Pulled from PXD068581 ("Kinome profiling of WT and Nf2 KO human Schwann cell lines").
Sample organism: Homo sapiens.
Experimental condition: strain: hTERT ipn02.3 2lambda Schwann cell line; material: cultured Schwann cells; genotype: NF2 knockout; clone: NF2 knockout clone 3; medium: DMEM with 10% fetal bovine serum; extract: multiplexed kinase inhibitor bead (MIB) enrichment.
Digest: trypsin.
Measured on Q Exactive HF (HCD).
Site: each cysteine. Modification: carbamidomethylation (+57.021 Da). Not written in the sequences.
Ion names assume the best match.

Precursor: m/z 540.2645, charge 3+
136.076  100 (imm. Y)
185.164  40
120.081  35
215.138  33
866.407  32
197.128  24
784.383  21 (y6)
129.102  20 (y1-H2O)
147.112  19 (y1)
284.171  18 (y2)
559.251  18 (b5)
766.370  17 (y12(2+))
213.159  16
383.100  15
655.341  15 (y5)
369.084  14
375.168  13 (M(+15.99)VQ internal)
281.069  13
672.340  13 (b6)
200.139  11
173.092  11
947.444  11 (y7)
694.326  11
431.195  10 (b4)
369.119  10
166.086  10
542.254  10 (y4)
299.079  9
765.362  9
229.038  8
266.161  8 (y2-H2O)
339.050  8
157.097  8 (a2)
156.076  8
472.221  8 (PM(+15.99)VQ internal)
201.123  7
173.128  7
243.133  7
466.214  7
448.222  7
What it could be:
- SPM(+15.99)VQIYELEEHK	firm
Mods: oxidation on M3
Elemental formula: C71H111N17O24S
Theoretical neutral mass: 1617.7709 Da
Explained intensity: 47%
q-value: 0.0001
Measured neutral mass: 1617.772 Da
Order not fixed by the main ion series: P2-V4
Likely interfering peptide: VLTAVEMGMK, 2+, precursor 539.79. Ions: b2 213.159, y4 466.214, y6 694.326, y7 765.362, y8 866.407